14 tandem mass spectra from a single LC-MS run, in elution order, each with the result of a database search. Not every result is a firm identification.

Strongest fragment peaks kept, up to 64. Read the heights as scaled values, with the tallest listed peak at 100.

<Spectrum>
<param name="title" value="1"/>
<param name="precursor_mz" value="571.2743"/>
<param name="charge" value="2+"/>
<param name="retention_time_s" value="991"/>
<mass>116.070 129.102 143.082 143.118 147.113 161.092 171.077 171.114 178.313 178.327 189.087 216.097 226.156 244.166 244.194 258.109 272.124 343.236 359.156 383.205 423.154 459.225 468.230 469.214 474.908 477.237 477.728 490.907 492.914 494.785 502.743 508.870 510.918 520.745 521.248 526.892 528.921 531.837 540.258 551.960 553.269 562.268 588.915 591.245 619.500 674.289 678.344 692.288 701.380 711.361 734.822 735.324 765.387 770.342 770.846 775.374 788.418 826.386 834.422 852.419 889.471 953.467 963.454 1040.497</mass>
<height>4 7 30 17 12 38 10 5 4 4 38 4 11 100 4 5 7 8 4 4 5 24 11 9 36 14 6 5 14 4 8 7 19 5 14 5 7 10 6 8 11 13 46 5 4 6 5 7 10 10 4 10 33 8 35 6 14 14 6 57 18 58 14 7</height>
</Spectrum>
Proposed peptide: unidentified
Observed mass: 1140.534 Da

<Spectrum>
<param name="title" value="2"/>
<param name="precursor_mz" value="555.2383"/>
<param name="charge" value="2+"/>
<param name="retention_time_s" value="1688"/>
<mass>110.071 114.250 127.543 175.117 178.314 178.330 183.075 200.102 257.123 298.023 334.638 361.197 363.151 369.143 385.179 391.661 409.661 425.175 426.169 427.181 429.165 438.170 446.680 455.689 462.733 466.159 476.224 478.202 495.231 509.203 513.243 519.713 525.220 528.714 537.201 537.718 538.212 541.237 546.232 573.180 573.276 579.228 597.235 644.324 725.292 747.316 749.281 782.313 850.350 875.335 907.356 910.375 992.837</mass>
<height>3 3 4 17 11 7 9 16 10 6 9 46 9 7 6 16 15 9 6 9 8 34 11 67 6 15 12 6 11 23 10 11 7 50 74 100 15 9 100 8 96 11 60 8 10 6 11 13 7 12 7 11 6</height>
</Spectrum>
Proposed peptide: unassigned
Observed mass: 1108.462 Da

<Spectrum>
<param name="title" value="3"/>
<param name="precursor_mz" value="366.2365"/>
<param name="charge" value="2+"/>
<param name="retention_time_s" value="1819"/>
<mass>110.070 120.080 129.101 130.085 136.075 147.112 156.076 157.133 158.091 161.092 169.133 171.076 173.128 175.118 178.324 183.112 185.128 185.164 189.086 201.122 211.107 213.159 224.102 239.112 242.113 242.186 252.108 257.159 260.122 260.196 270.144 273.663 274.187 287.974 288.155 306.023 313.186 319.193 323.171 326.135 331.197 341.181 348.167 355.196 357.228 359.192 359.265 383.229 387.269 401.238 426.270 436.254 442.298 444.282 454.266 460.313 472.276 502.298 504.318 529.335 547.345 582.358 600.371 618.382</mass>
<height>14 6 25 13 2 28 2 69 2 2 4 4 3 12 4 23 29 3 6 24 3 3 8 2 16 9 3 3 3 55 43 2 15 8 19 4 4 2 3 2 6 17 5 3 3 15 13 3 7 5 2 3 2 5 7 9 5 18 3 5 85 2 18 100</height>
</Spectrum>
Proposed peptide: LASTVLK (high, 95%)
Observed mass: 730.458 Da
Peak identities:
147.11 → y1 +K
260.20 → y2 +L
359.27 → y3 +V
460.31 → y4 +T
547.35 → y5 +S
618.38 → y6 +A
185.13 → b2 +LA
472.28 → b5 +STV
129.10 → y1-H2O
130.09 → y1-NH3
242.19 → y2-H2O
442.30 → y4-H2O
529.34 → y5-H2O
600.37 → y6-H2O
355.20 → b4-H2O
454.27 → b5-H2O
157.13 → a2
444.28 → a5
357.23 → p-H2O 2+
161.09 → int(ST-CO)
171.08 → int(ST-H2O)
173.13 → int(TV-CO)
183.11 → int(TV-H2O)
185.16 → int(VL-CO)
189.09 → int(ST)
201.12 → int(TV)
213.16 → int(VL)
242.11 → int(AST-H2O)
260.12 → int(AST)
270.14 → int(STV-H2O)
288.16 → int(STV)
359.19 → int(ASTV)
401.24 → int(STVL)

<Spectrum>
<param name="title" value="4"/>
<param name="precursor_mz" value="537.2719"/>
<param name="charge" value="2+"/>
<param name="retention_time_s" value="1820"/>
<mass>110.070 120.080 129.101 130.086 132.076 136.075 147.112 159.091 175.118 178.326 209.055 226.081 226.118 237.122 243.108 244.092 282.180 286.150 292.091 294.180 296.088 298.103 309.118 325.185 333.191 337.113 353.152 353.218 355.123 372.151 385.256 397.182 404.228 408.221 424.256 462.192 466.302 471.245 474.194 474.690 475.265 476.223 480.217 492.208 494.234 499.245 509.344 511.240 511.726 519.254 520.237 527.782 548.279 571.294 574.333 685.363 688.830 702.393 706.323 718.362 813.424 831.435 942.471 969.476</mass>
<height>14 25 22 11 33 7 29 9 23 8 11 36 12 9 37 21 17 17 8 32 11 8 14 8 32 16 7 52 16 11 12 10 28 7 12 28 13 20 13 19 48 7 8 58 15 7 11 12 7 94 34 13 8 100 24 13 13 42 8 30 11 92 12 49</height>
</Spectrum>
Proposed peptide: unassigned
Observed mass: 1072.529 Da

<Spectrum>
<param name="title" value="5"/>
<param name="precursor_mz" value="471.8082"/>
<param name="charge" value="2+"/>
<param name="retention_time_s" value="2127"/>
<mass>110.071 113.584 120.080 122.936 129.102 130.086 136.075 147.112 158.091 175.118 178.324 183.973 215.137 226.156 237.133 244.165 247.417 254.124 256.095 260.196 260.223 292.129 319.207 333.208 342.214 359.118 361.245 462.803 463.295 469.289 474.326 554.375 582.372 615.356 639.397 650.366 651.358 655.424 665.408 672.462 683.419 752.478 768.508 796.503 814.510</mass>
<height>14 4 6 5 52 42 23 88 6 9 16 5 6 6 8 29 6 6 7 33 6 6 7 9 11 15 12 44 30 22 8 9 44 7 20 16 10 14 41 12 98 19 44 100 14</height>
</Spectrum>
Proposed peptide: NRVVLTLK (moderate, 80%); or something unlisted (very low, 20%)
Observed mass: 941.602 Da
Peak identities:
147.11 → y1 +K
260.20 → y2 +L
361.25 → y3 +T
474.33 → y4 +L
672.46 → y6 +VV
469.29 → b4
582.37 → b5 +L
683.42 → b6 +T
342.21 → b6 2+
796.50 → b7 +L
129.10 → y1-H2O
130.09 → y1-NH3
254.12 → b2-NH3
665.41 → b6-H2O
333.21 → b6-H2O 2+
554.38 → a5
655.42 → a6
768.51 → a7
462.80 → p-H2O 2+
463.30 → p-NH3 2+
215.14 → int(LT)

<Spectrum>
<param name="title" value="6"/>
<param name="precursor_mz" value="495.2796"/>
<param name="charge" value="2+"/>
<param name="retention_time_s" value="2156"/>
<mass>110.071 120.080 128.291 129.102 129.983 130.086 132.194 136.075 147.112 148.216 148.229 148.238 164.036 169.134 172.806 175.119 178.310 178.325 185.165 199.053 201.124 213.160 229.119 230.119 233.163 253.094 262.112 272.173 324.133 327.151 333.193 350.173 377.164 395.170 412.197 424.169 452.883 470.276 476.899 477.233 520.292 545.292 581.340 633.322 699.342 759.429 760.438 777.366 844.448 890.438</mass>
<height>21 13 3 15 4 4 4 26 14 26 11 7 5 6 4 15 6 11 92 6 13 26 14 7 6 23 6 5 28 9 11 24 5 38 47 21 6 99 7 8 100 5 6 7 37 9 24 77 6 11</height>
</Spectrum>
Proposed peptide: unidentified
Observed mass: 988.545 Da

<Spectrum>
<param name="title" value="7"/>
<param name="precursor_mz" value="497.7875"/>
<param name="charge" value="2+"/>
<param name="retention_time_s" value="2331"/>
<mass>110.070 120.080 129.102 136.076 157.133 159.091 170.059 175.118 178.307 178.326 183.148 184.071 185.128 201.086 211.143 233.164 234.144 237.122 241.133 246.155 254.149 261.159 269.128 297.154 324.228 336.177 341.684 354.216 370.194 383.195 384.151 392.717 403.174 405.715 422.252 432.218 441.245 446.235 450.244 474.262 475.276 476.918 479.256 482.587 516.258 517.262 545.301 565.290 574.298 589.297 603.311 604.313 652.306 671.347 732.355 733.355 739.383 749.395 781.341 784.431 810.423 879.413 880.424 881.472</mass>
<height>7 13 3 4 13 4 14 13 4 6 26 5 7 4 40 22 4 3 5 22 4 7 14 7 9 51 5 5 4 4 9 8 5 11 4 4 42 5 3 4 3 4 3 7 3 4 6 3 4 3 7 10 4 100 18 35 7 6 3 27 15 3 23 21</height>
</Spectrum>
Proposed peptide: IPLPQSPSR (high, 95%)
Observed mass: 993.560 Da
Peak identities:
175.12 → y1 +R
446.24 → y4 +SPS
574.30 → y5 +Q
671.35 → y6 +P
336.18 → y6 2+
784.43 → y7 +L
392.72 → y7 2+
441.25 → y8 2+ +P
211.14 → b2 +IP
324.23 → b3 +L
183.15 → a2

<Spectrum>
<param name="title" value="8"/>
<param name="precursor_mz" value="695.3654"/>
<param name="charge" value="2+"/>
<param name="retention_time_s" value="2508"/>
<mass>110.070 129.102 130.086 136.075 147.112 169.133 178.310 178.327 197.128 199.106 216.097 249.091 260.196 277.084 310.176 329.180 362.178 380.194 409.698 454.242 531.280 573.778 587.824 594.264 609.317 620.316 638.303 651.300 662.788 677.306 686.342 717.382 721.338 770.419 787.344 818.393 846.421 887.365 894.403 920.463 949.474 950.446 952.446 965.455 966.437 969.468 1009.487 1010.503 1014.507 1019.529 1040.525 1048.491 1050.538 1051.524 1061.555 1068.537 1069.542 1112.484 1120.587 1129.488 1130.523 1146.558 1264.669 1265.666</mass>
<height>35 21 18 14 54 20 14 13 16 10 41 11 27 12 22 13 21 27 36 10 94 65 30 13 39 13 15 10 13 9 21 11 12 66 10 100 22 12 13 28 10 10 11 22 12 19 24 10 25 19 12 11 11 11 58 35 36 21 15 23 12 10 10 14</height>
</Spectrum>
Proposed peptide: not identified
Observed mass: 1388.716 Da

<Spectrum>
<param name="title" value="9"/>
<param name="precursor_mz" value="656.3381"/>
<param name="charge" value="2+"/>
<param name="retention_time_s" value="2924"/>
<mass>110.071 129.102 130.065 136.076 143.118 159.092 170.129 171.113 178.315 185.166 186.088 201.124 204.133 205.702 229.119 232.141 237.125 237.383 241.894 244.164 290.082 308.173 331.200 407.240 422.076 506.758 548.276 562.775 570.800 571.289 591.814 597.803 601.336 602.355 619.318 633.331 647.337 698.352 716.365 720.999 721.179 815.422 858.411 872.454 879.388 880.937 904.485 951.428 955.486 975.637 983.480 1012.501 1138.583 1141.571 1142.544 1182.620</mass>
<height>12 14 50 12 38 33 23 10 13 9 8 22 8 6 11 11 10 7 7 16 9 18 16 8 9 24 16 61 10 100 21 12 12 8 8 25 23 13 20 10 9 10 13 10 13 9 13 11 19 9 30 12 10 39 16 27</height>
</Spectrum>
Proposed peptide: unassigned
Observed mass: 1310.662 Da

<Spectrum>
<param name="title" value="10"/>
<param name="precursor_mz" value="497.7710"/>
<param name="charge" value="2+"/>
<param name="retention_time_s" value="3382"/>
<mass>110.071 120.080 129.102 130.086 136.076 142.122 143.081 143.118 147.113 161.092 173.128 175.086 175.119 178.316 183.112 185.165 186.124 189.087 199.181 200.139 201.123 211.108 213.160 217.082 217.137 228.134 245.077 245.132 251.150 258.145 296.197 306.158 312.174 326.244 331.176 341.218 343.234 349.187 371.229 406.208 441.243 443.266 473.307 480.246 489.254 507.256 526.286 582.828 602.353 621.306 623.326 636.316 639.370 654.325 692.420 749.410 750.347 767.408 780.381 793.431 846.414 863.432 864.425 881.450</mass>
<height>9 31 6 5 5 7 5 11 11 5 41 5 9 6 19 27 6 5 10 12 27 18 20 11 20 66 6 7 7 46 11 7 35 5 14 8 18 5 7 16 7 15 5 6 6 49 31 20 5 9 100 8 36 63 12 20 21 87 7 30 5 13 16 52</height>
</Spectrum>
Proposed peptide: INLYTWGK (moderate, 65%); or something unlisted (very low, 35%)
Observed mass: 993.527 Da
Peak identities:
147.11 → y1 +K
654.33 → y5
767.41 → y6 +L
881.45 → y7 +N
228.13 → b2 +IN
341.22 → b3 +L
129.10 → y1-H2O
130.09 → y1-NH3
186.12 → y2-H2O
636.32 → y5-H2O
863.43 → y7-H2O
864.43 → y7-NH3
211.11 → b2-NH3
200.14 → a2
489.25 → p-NH3 2+
136.08 → immonium Y

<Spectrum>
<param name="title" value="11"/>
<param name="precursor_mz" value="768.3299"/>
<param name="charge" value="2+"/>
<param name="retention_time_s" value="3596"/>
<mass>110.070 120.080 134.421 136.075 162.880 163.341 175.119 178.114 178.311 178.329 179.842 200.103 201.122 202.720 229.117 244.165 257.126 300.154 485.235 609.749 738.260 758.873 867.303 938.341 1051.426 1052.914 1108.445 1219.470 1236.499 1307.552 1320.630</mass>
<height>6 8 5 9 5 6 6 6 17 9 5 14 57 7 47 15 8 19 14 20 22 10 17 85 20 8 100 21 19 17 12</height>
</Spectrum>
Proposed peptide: unidentified
Observed mass: 1534.645 Da

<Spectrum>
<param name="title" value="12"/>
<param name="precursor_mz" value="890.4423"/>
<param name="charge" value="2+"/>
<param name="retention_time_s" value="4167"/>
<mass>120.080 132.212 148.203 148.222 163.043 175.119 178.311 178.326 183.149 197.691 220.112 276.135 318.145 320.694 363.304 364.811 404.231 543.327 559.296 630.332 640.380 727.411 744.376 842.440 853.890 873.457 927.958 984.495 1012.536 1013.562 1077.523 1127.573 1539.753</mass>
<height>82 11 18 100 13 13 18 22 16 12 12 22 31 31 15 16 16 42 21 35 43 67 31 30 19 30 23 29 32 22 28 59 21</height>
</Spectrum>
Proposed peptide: unknown
Observed mass: 1778.870 Da

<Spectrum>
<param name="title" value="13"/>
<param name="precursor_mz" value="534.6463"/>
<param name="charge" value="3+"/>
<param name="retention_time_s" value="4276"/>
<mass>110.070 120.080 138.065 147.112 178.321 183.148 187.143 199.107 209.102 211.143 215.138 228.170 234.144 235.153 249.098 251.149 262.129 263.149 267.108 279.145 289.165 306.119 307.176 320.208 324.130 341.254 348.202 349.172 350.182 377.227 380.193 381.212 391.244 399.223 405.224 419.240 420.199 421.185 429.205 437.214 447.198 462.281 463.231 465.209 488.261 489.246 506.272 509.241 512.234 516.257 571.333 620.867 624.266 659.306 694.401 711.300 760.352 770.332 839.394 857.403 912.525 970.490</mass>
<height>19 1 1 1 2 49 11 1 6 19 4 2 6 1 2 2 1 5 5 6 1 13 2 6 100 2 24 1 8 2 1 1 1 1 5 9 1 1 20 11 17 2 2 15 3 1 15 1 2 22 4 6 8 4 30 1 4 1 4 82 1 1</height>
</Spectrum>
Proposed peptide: TLFVGRLPLEVTEK (low, 50%); or something unlisted (low, 50%)
Observed mass: 1600.917 Da
Peak identities:
147.11 → y1 +K
571.33 → y10 2+
620.87 → y11 2+ +V
694.40 → y12 2+ +F
215.14 → b2 +TL
399.22 → y7-H2O 2+
187.14 → a2
120.08 → immonium F

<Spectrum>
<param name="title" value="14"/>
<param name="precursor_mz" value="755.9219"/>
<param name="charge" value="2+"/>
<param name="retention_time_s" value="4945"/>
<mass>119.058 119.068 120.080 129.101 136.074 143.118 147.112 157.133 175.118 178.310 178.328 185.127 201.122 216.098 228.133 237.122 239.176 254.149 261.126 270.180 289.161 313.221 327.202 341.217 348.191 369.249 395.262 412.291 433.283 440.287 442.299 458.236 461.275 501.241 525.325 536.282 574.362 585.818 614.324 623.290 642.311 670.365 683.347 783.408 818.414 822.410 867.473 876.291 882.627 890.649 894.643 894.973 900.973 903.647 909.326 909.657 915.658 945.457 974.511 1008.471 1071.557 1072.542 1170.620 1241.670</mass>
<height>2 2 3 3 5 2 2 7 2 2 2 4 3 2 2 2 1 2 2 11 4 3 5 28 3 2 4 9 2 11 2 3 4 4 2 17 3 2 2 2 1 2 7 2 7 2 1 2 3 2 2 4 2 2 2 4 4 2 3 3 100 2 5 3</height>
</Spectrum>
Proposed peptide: unidentified
Observed mass: 1509.829 Da

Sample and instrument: The study's record names Yarrowia lipolytica and Rhodotorula toruloides. The study tests whether lipid accumulation in nitrogen- or phosphorus-limited oleaginous yeasts comes from higher lipid biosynthetic flux or from less dilution by growth, using 13C-glucose tracing and quantitative proteomics in Rhodotorula toruloides and Yarrowia lipolytica. These runs are label-free, absolute-quantification proteomics of R. toruloides lysate spiked with the UPS2 standard and fractionated by reverse-phase HPLC. Sample details: strain: IFO0880; material: cells; method: label-free data-dependent acquisition, Orbitrap Fusion Lumos. Digest: trypsin. The fragmentation method was HCD.